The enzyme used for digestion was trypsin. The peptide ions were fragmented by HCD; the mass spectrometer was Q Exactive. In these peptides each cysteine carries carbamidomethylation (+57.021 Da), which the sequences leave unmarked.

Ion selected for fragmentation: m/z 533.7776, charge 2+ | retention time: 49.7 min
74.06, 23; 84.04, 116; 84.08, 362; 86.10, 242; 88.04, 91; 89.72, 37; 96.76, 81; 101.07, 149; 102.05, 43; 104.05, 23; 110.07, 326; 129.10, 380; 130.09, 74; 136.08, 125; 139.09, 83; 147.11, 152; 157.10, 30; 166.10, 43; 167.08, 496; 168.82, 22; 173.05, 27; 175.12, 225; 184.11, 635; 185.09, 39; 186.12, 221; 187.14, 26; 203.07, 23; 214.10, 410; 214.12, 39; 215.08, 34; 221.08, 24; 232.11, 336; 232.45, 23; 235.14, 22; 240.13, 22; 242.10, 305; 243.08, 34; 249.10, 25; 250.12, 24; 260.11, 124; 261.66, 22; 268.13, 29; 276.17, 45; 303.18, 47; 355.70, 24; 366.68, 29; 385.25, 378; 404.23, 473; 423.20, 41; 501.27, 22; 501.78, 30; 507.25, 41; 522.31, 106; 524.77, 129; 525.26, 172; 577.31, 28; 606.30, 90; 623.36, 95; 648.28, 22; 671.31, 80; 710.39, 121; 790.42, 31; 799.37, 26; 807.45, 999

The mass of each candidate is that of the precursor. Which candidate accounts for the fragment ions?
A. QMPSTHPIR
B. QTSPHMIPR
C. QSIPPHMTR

A, which is QMPSTHPIR. Matched b and y ions per candidate: 10 for A, 2 for B and 2 for C.

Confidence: 0.99
Peak identities: imm(T) 74.06 | imm(Q-NH3) 84.04 | imm(L/I) 86.10 | a1 101.07 | imm(M) 104.05 | imm(H) 110.07 | internal PS-CO 157.10 | internal PS-H2O 167.08 | y1 175.12 | internal PS 185.09 | a2 232.11 | b2-H2O 242.10 | b2-NH3 243.08 | b2 260.11 | y4 2+ 261.66 | y5-H2O 2+ 303.18 | y6 2+ 355.70 | y3 385.25 | y7 2+ 404.23 | internal PSTH 423.20 | y4 522.31 | parent-H2O 2+ 524.77 | parent-NH3 2+ 525.26 | y5 623.36 | y6 710.39 | y7-NH3 790.42 | y7 807.45